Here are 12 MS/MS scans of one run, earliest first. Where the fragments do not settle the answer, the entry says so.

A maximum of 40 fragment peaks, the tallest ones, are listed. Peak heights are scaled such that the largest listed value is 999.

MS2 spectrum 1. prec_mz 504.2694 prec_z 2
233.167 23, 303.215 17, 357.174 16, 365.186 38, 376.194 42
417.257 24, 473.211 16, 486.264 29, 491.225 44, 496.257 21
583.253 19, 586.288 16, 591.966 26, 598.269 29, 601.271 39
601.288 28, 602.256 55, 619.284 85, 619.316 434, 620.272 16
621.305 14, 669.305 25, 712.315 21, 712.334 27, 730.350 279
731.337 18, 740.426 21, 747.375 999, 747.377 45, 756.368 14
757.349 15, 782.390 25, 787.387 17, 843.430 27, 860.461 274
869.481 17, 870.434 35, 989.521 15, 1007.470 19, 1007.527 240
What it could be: {"FLQDSNRK": 0.90}
Chemical formula: C43H70N14O14
Residues whose order the peaks leave open: D4-S5, R7-K8
Assignments: 747.375 y6, 619.316 y5, 730.350 y6-NH3, 860.461 y7, 1007.527 p, 365.186 y6-H2O++, 843.430 y7-NH3, 417.257 y3, 233.167 a2, 303.215 y2, 473.211 internal DSNR, 357.174 internal LQD

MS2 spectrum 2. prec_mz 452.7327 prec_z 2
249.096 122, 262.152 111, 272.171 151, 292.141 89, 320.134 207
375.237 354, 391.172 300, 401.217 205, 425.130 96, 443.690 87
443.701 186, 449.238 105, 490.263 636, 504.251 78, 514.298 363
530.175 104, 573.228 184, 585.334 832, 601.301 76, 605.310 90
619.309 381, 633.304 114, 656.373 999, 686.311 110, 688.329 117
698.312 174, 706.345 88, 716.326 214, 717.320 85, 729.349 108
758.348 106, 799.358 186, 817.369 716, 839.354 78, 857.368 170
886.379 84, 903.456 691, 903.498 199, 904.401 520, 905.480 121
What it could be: no confident match

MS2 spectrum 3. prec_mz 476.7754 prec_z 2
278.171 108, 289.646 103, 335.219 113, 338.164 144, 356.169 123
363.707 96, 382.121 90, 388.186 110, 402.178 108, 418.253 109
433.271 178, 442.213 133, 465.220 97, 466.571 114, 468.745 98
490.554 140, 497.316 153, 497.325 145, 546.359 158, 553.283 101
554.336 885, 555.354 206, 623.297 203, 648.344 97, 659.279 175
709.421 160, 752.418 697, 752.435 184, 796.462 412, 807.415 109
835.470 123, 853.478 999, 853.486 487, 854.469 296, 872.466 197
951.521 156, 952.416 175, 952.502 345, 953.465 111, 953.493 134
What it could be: {"VGSYLGTKK": 0.90}
Chemical formula: C43H73N11O13
Residues whose order the peaks leave open: G6-K9
Assignments: 853.478 y8, 796.462 y7, 433.271 y4, 709.421 y6, 546.359 y5, 835.470 y8-H2O

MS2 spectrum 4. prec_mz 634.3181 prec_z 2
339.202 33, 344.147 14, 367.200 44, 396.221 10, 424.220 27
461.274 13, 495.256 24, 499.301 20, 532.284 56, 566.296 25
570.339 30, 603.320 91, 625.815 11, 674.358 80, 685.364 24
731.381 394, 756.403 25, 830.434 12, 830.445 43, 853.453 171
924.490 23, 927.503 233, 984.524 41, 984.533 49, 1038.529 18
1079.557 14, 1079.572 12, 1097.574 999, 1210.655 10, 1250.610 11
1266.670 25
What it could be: not identified

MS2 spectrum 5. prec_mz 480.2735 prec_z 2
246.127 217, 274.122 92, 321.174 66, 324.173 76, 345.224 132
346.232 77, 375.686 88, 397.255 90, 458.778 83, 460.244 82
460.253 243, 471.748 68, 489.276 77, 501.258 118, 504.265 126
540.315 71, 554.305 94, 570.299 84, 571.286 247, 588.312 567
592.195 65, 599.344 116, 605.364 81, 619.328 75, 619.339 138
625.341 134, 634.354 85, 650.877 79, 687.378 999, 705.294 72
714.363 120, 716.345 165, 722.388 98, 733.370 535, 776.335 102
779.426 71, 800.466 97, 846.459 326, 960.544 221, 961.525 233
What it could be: {"LLNTLEEK": 0.80}
Assignments: 733.370 y6, 846.459 y7, 716.345 y6-NH3, 501.258 y4-NH3, 619.328 y5

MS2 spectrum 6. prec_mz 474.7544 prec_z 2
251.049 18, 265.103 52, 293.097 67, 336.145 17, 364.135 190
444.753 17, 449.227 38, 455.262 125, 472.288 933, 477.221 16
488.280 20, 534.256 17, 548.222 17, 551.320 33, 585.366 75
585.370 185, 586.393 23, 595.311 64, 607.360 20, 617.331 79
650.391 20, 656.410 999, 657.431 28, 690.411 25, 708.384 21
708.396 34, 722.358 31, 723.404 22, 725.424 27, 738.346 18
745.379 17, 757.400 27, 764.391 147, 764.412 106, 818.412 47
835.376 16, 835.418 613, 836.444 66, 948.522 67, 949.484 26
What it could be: unidentified

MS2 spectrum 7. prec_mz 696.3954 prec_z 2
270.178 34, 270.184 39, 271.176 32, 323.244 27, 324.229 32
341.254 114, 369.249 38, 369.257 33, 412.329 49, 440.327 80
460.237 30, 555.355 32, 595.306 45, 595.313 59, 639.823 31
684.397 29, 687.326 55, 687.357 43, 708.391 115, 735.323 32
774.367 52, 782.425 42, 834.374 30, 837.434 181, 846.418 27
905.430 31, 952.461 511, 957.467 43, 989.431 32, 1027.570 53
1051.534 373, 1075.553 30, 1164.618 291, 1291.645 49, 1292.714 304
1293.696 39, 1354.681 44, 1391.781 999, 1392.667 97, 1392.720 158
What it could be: no confident match

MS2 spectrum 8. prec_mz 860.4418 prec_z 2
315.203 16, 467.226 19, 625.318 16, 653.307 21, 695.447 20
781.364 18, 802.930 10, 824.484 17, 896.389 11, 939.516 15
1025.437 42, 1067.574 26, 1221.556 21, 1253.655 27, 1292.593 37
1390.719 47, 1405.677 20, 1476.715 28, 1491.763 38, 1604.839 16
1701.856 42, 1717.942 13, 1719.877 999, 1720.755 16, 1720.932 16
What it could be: none found

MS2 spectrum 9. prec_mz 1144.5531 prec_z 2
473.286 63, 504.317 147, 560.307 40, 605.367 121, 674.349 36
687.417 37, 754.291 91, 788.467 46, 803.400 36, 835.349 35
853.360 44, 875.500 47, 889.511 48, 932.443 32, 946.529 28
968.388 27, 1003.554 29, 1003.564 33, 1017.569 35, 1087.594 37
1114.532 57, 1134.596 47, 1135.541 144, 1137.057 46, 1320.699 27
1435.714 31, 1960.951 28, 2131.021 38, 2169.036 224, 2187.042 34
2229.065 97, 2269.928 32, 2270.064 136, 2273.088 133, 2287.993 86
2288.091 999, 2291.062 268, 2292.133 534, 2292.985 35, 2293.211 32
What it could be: {"SAYETSDVDSVMNGNITPFLK": 0.90}
Chemical formula: C99H154N24O36S
Protein match: Peptide chain release factor 2 (prfB, A0A3M7THS0)
Position in protein: 333-353
Residues whose order the peaks leave open: S1-D7, S10-V11, G14-I16, P18-K21
Assignments: 504.317 y4, 1135.541 p-H2O++, 605.367 y5, 754.291 b7, 889.511 y8, 1134.596 y10, 853.360 b8, 835.349 b8-H2O, 1435.714 y13, 1003.554 y9, 968.388 b9, 1320.699 y12

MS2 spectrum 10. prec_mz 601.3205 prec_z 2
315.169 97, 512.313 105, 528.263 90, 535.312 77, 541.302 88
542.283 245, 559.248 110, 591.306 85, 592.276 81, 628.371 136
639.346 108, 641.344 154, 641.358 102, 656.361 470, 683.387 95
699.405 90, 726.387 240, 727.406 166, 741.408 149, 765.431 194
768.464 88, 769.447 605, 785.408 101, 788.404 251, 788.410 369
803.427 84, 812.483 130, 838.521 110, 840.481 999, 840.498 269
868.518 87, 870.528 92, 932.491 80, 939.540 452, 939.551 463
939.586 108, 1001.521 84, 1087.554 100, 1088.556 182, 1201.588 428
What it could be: unassigned

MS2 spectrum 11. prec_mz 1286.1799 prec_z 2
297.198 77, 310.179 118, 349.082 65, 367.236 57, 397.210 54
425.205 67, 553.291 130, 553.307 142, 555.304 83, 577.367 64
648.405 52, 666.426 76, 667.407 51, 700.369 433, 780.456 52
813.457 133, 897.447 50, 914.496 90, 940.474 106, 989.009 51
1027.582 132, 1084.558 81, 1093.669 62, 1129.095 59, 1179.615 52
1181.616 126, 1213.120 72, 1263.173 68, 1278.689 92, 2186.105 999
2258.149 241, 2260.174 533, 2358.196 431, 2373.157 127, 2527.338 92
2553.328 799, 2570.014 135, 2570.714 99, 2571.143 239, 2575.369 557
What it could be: no reliable match
A peptide near this m/z would explain some peaks: LVTAPLANGTFNTQDLTLFKDYK/2 at m/z 1285.68, with 310.179 y2, 425.205 y3, 700.369 y5, 780.456 b8, 914.496 y7, 1027.582 y8, 2186.105 y19, 2358.196 y21

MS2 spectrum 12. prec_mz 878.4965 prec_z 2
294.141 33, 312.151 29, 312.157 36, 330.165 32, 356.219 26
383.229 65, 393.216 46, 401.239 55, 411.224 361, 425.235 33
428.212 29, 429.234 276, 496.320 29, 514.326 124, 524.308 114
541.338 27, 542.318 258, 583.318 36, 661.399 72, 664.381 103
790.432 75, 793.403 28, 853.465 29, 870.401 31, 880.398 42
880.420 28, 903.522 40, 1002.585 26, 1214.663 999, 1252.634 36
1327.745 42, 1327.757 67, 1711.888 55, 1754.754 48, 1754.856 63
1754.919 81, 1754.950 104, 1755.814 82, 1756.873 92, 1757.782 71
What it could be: {"ELSVIPNVIEASVISGK picked at isotope +1": 0.90}
Chemical formula: C78H135N19O26
Residues whose order the peaks leave open: E1-S3, P6-N7, A11-K17
Assignments: 411.224 b4-H2O, 429.234 b4, 542.318 b5, 514.326 a5, 524.308 b5-H2O, 790.432 y8, 661.399 y7, 401.239 a4, 903.522 y9, 312.157 b3-H2O, 330.165 b3, 1002.585 y10

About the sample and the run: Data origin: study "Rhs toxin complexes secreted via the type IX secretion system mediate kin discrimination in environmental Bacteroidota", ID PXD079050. Origin (species): Chryseobacterium nematophagum. Recorded for this sample: material: culture supernatant (secreted proteins); time: overnight culture; extract: TCA precipitation. Digestion of the proteins employed trypsin. Note that the instrument was timsTOF HT.